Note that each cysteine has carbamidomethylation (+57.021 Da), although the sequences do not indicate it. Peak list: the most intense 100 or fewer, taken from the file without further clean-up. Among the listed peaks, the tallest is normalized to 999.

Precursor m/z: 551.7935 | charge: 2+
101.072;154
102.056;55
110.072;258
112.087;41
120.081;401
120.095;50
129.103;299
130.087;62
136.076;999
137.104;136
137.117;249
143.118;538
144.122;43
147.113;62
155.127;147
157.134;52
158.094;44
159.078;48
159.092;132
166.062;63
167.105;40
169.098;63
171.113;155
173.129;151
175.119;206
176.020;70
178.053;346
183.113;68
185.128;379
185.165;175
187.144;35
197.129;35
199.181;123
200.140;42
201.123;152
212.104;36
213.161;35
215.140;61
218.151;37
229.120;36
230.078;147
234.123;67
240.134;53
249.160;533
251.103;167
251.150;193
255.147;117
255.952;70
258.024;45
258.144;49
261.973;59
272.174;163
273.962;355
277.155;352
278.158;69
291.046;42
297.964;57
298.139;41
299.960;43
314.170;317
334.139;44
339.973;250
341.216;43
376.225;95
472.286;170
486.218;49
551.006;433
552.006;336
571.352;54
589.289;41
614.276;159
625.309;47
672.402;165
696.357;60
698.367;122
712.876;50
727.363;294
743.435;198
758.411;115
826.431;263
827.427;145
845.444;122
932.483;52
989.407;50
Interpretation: YLVIQGDER(+10) (very strong)
Mods: a heavy SILAC label on R9; Chemical formula: C42[13C]6H77N9[15N]4O16; Precursor mass error: +2.8 ppm; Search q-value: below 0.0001; Residues whose order the peaks leave open: Y1-L2, G6-D7
Identified fragments: immonium Q 101.072, immonium E 102.056, immonium Y 136.076, y(1) 185.128, a(2) 249.160, b(2) 277.155, b(2) isotope 278.158, y(2) 314.170, internal-VIQ 341.216, b(3) 376.225, y(4) 486.218, y(5) 614.276, y(6) 727.363, y(7) 826.431

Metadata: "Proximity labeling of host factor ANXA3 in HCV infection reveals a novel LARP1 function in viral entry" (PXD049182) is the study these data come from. Recorded for this sample: organism: Homo sapiens; hepatitis C virus; strain: Huh7.5; material: cell lysate streptavidin pull-down; extract: biotinylated proteins, streptavidin enrichment, in-gel trypsin digest. The proteins were cleaved with trypsin. The fragmentation method was HCD, and the measurements were made on Q Exactive.